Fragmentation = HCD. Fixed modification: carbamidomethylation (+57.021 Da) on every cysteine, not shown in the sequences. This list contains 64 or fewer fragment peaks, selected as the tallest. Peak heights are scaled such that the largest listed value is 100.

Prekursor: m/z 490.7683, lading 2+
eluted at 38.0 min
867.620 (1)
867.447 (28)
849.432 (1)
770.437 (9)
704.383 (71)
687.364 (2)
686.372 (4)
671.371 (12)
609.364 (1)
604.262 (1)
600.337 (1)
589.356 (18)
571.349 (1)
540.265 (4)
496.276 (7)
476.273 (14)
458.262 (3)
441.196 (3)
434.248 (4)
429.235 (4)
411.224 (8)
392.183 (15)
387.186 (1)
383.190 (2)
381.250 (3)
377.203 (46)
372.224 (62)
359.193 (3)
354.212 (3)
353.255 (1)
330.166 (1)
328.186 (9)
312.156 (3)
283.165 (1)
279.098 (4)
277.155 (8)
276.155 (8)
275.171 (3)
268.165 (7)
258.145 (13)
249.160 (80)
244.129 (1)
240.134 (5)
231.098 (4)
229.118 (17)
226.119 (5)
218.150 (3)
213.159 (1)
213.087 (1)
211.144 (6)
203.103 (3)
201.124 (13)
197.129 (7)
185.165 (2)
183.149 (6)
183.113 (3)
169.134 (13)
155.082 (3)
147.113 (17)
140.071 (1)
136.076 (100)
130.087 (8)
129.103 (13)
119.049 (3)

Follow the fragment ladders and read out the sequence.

Precursor at m/z 490.7683 and 2+, hence neutral mass 979.522 Da.

Reading the y ions from the C-terminus, with water plus a proton (19.018) as the start:
y1 147.113: +128.095 = K
y2 276.155: +129.042 = E
y3 377.203: +101.048 = T
y4 476.273: +99.070 = V
y5 589.356: +113.083 = L/I
y6 704.383: +115.027 = D
y7 867.447: +163.064 = Y
Last y -> MH+ (whole peptide): 113.08 = L/I

b series | from N-terminus | start H+ (1.007):
b2 277.155: +276.148 = a gap that may be L/I + Y (this step gives no order)
b3 392.183: +115.028 = D

The peptide matched here is LYDLVTEK; its mass is calculated as 979.523 Da. The masses do not tell L from I, so that choice is not read from the ladders.

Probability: 0.99
Identified fragments: 147.113: y1; 276.155: y2; 377.203: y3; 476.273: y4; 589.356: y5; 704.383: y6; 867.447: y7; 277.155: b2; 392.183: b3; 129.103: y1-H2O; 130.087: y1-NH3; 258.145: y2-H2O; 359.193: y3-H2O; 458.262: y4-H2O; 571.349: y5-H2O; 686.372: y6-H2O; 849.432: y7-H2O; 249.160: a2; 183.113: internal VT-H2O; 185.165: internal LV-CO; 201.124: internal VT; 203.103: internal TE-CO; 213.087: internal TE-H2O; 213.159: internal LV; 229.118: internal DL; 231.098: internal TE; 279.098: internal YD; 312.156: internal VTE-H2O; 328.186: internal DLV; 330.166: internal VTE; 429.235: internal DLVT; 136.076: imm(Y)